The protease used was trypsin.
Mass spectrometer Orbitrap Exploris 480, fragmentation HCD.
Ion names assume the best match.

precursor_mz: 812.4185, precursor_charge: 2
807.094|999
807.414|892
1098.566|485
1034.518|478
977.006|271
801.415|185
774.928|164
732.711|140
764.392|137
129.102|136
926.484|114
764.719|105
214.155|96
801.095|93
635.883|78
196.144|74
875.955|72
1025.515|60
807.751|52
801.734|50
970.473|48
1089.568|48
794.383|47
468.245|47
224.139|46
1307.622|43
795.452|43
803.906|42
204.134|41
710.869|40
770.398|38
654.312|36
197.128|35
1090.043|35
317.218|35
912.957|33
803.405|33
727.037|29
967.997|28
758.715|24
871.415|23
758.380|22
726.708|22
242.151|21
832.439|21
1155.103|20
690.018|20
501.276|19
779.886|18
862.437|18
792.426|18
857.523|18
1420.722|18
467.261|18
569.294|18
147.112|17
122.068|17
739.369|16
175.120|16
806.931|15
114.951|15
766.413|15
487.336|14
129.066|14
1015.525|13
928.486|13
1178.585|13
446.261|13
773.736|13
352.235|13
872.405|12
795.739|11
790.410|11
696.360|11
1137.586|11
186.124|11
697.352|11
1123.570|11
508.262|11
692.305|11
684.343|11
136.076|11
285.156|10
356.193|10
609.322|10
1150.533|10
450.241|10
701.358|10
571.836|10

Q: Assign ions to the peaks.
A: y9-H2O = 1034.52 | y1-H2O = 129.10 | b11 = 1307.62 | precursor-NH3^2 = 803.91 | y2 = 204.13 | b12^2 = 710.87 | b11^2 = 654.31 | y3 = 317.22 | precursor-H2O^2 = 803.41 | b4 = 501.28 | y7-NH3 = 792.43 | b12 = 1420.72 | y1 = 147.11 | b13^2 = 739.37 | b9 = 1015.53 | b8 = 928.49 | b10 = 1178.59 | y4 = 446.26 | y6 = 696.36 | y2-H2O = 186.12 | y10 = 1123.57 | b9^2 = 508.26 | b6-NH3 = 684.34 | Y immonium = 136.08 | y5 = 609.32 | b6 = 701.36

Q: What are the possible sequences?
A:
#1 TRKDAENLSYELGK [99%]